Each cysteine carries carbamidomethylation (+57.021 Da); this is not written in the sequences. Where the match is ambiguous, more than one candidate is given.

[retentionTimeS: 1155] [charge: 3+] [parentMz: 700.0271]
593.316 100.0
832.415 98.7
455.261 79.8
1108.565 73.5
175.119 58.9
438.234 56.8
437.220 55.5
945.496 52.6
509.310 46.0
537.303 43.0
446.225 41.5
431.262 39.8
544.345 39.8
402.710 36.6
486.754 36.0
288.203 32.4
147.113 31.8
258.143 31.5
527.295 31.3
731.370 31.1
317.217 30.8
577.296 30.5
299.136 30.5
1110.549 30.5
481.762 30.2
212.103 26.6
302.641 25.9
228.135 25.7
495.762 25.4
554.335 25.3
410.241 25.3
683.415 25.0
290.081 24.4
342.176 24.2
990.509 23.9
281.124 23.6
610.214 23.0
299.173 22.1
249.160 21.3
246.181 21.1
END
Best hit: KAQQHPNSVYITNNDLQK
Probability correct: 90%
Mods: none
Chemical formula: C90H144N28O30
Monoisotopic mass: 2097.0603 Da
Mass error: -0.4 ppm
Cleavages seen: 8 of 17
From protein: Translocation associated membrane protein (EmuJ_000999100, A0A068YCH4)
Position in protein: 319-336
Stretches of unproven order: K1-H5, P6-N7, N13-Q17
Annotated peaks: 147.113 [y1] | 212.103 [internal-PN] | 258.143 [y2-17] | 281.124 [internal-PNS-18] | 299.136 [internal-PNS] | 402.710 [b7^2] | 437.220 [b8-18^2] | 446.225 [b8^2] | 486.754 [b9-18^2] | 495.762 [b9^2] | 577.296 [b10^2] | 593.316 [b5] | 731.370 [y6] | 832.415 [y7] | 945.496 [y8] | 990.509 [b9] | 1108.565 [y9]

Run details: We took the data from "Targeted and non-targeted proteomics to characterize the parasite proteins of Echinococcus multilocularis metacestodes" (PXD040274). Sample species: Echinococcus multilocularis. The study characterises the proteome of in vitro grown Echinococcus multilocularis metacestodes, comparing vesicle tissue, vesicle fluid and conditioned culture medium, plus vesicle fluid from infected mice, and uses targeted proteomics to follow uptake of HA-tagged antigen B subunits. Experimental condition: material: metacestode vesicle tissue; method: nanoLC C18, Q Exactive, data-dependent label-free. The protease used was trypsin. Note that fragmentation was by HCD.